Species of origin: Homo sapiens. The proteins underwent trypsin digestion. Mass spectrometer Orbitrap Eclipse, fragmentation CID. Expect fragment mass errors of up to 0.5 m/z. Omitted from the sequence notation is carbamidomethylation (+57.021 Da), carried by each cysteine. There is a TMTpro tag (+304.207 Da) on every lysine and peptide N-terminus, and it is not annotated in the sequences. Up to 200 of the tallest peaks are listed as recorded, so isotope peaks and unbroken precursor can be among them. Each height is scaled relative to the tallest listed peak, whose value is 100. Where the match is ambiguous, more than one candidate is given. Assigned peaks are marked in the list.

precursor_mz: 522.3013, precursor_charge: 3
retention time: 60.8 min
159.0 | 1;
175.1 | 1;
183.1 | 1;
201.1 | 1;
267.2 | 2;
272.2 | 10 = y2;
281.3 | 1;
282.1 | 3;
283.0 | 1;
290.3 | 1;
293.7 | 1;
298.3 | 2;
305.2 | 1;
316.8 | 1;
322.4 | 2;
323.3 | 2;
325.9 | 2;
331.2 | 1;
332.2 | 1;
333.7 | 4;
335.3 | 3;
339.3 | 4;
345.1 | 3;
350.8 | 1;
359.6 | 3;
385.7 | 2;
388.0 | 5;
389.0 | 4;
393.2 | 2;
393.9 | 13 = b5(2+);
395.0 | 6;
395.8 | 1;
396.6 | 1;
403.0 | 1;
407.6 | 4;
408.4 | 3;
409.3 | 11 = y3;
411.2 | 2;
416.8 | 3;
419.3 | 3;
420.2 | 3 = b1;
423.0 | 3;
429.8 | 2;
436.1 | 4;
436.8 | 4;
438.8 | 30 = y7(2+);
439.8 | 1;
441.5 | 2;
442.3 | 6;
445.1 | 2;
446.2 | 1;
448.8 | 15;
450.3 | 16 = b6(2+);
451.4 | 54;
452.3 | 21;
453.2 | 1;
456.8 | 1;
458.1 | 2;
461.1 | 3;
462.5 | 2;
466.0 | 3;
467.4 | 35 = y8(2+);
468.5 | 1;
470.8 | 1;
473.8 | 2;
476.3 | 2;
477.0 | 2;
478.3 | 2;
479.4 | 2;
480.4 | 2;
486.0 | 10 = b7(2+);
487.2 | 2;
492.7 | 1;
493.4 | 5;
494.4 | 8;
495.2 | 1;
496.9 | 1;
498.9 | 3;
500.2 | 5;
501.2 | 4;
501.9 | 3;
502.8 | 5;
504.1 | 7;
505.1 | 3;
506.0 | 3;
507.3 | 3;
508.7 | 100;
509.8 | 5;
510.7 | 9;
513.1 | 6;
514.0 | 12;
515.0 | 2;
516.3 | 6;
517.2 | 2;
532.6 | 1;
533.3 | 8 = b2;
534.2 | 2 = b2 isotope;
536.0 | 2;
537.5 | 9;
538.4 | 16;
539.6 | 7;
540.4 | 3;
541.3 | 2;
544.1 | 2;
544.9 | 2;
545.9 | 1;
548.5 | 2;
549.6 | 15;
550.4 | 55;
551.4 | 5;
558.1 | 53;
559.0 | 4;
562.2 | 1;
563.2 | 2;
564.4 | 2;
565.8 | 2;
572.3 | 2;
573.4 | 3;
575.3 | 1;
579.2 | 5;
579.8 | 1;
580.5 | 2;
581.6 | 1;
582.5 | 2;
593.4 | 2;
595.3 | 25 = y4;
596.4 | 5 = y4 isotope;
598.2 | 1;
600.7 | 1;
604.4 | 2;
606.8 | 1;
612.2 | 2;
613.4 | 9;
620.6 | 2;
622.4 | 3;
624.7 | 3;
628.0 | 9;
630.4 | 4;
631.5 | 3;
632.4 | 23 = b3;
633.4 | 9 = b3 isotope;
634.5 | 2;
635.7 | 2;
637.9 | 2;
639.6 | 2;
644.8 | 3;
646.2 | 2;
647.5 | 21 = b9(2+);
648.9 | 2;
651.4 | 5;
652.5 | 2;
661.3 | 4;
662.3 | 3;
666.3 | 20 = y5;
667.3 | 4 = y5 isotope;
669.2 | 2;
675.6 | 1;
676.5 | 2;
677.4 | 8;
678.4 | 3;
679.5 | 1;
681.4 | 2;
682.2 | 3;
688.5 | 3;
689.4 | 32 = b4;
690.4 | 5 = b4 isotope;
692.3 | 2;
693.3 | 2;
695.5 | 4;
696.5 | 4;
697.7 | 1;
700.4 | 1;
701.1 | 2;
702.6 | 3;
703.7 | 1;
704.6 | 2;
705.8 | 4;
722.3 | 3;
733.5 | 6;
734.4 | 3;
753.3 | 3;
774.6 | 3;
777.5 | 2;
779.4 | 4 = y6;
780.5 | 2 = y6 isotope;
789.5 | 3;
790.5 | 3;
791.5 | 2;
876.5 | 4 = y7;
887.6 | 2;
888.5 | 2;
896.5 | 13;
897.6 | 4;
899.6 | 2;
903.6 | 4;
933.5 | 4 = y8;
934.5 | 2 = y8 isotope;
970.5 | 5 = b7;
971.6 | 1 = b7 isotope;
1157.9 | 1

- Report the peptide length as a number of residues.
  It contains 11 residues.

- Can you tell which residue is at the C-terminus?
  The residue is arginine (R).

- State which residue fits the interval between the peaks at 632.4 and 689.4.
  The gap comes to 57.0. The residue that fits is glycine (G), residue mass 57.0.

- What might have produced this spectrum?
  1. DLVGPLAWHPR 99%

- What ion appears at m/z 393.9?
  The annotation at m/z 393.9 is b5(2+), which stands for the first 5 residues (DLVGP), charge 2+.

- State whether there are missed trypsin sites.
  None.

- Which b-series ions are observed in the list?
  b1, b2, b3, b4, b5, b6, b7 and b9.

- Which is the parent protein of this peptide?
  NAD-dependent protein deacetylase sirtuin-3, mitochondrial (SIRT3, Q9NTG7), residues 346 to 356.